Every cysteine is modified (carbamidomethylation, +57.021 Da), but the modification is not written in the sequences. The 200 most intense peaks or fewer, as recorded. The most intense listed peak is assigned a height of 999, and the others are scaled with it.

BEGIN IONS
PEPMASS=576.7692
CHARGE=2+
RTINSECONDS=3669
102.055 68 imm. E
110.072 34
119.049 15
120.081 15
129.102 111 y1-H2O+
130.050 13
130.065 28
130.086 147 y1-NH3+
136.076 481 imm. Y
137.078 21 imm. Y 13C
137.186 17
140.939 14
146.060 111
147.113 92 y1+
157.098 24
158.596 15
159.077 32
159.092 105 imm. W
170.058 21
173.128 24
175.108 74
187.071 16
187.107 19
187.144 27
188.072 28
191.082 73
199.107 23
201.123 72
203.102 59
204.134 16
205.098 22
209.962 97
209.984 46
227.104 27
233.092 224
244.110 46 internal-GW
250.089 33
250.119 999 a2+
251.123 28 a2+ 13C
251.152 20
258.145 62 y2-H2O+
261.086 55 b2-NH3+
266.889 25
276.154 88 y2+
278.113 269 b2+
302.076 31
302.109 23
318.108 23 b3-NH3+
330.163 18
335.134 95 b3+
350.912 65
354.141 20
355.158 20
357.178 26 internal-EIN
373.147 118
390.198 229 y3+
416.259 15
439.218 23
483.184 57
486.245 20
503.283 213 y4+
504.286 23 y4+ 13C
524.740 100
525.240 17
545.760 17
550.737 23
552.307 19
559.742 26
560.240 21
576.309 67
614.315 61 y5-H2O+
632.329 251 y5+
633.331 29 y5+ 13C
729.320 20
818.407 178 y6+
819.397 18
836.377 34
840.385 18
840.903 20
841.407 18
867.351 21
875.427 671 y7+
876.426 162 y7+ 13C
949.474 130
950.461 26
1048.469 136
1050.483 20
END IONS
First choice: NYGWEINEK 99%
Modified residues: none
Elemental formula: C52H73N13O17
Monoisotopic mass: 1151.5247 Da
Explained intensity: 65%
Cleavages seen: 7 of 8
Stretches of unproven order: N1-Y2

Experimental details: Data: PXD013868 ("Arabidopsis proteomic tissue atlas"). The sample is from Arabidopsis thaliana. Recorded for this sample: strain: Columbia-0; genotype: wild type. The digestion used trypsin. Instrument used: Q Exactive HF. Fragmentation used: HCD.